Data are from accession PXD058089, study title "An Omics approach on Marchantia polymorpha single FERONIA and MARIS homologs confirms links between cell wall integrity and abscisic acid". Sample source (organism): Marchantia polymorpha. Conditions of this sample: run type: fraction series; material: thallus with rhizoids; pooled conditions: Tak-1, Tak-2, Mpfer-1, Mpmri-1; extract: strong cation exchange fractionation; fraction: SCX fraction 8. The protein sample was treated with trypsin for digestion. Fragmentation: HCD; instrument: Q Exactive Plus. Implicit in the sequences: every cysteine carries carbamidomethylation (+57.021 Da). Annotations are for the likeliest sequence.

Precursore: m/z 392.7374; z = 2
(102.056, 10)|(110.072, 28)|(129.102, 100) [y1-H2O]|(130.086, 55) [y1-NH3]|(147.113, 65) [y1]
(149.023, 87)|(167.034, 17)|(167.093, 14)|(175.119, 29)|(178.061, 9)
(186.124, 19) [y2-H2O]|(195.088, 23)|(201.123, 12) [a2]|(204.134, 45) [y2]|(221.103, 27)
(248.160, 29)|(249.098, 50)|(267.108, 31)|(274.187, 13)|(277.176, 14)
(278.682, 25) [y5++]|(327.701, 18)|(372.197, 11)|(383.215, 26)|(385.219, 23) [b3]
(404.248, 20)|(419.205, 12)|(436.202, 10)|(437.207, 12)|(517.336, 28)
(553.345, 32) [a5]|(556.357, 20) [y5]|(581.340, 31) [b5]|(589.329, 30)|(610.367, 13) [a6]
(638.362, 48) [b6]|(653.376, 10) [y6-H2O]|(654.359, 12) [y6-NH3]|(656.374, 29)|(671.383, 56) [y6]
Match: LDRPVGK (0.99)
PTMs: none
Formula: C34H61N11O10
Theoretical neutral mass: 783.4603 Da
Precursor mass error: -0.1 ppm
Share of listed intensity explained: 49%
Cleavages seen: 5 of 6
Stretches of unproven order: P4-V5